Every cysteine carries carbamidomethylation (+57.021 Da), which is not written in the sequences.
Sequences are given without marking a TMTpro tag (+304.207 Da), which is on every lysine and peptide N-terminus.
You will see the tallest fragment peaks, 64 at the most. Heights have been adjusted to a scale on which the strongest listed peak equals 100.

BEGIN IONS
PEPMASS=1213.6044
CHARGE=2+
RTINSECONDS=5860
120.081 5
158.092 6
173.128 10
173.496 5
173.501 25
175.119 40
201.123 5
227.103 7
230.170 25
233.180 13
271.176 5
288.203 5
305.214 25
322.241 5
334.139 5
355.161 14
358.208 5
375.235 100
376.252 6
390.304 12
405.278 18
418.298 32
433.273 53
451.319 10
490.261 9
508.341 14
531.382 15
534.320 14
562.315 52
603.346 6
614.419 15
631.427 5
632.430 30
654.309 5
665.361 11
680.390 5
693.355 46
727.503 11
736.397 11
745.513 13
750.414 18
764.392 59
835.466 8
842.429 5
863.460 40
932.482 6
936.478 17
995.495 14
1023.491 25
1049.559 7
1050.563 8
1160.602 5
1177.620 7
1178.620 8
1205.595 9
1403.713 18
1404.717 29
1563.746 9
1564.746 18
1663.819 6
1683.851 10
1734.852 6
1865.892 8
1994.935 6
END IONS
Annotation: 375.235 is y3 | 764.392 is b4 | 433.273 is b1 | 562.315 is b2 | 693.355 is b3 | 175.119 is y1 | 863.460 is b5 | 1404.717 is y12 iso1 | 1023.491 is b6 | 305.214 is intact tag | 405.278 is a1 | 750.414 is y6 | 1403.713 is y12 | 936.478 is y8 | 355.161 is internal-PEQ | 995.495 is a6 | 534.320 is a2 | 665.361 is a3 | 736.397 is a4 | 173.128 is internal-SL-CO | 490.261 is y4 | 1563.746 is y13 | 835.466 is a5 | 1050.563 is y9 iso1 | 1178.620 is y10 iso1 | 227.103 is internal-PE | 1177.620 is y10 | 1049.559 is y9 | 603.346 is y5 | 158.092 is y1-NH3 | 654.309 is internal-PEQLGE | 288.203 is y2 | 334.139 is internal-GEF | 358.208 is y3-NH3 | 201.123 is internal-SL | 271.176 is y2-NH3 | 120.081 is imm F | 1160.602 is y10-NH3
Proposed sequence: QEMAVCPEQLGEFLDSLR
Probability correct: 0.99
Chemical formula: C98[13C]7H169N25[15N]2O34S2 | Calculated monoisotopic mass: 2425.1942 Da | Precursor error: +0.0 ppm | Share of listed intensity explained: 70% | Protein match: N-terminal EF-hand calcium-binding protein 2 (Necab2, F1LQY6) | Location: 293-310 | Protein's organism: Rattus norvegicus | Measured neutral mass: 2425.194 Da

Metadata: Organism of origin: Rattus norvegicus. The sample: material: whole brain. Digestion protease: trypsin. The fragmentation method was HCD, and the measurements were made on Orbitrap Fusion.